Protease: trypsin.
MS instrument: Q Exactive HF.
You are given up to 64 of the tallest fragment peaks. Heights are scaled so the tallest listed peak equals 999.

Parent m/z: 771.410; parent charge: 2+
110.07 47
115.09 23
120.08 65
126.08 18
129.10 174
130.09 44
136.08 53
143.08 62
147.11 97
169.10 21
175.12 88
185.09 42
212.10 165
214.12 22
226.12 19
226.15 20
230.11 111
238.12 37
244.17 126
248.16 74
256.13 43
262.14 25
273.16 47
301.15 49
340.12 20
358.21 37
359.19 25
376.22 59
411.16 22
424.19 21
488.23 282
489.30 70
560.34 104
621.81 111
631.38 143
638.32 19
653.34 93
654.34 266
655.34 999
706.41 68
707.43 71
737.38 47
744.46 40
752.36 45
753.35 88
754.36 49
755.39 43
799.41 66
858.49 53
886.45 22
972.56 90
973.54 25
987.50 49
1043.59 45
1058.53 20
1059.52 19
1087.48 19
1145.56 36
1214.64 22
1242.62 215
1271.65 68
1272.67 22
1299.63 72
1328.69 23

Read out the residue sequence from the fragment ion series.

The neutral mass of the precursor (m/z 771.410, 2+) is 1540.805 Da.

In the y series, reading runs from the C-terminus and begins at water plus a proton (19.018):
y1 147.11: +128.09 = K
y2 248.16: +101.05 = T
y3 376.22: +128.06 = Q
y4 489.30: +113.08 = L/I
y5 560.34: +71.04 = A
y6 631.38: +71.04 = A
y7 744.46: +113.08 = L/I
y8 858.49: +114.03 = N
y10 1043.59: +185.10 = a gap, perhaps A + N, or G + K, or G + Q
y12 1214.64: +171.05 = a gap, perhaps G + N
y13 1271.65: +57.01 = G
From: last y ion; to: whole peptide (MH+); difference: 270.16 = a gap, perhaps N + R

The b ladder begins at 1.007 (a proton) and is read from the N-terminus:
b2 143.08: +142.07 = a mass that would fit A + A
b3 214.12: +71.04 = A

Between the cleavages of b 214.12 and y 1271.65, by the precursor mass: 57.05 = G

What the steps support is (142.07 Da)AGG(171.05 Da)(185.10 Da)NLAALQTK; they leave the rest open. Any L could be I.

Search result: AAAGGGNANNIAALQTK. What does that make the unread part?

The gap of 142.07 is AA, calculated 142.074.
The gap of 171.05 is GN, calculated 171.064.
The gap of 185.10 is AN, calculated 185.080.
The whole peptide comes to 1540.796 Da, against 1540.805 measured.

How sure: 90%
Interpreted peaks: a2 = 115.09; y1-H2O = 129.10; y1-NH3 = 130.09; b2 = 143.08; y1 = 147.11; b3 = 214.12; y2 = 248.16; y3-H2O = 358.21; y3-NH3 = 359.19; y3 = 376.22; y4 = 489.30; y5 = 560.34; y6 = 631.38; y7 = 744.46; y8 = 858.49; y9 = 972.56; y10 = 1043.59; y12 = 1214.64; y13 = 1271.65; y14 = 1328.69
Likely co-fragmented peptide: ASAAPSATSPTIPEDK [z=2] - b3 = 230.11; y2 = 262.14; b4 = 301.15; y4 = 488.23; y7 = 799.41; y8 = 886.45; y9 = 987.50; y10 = 1058.53; y12 = 1242.62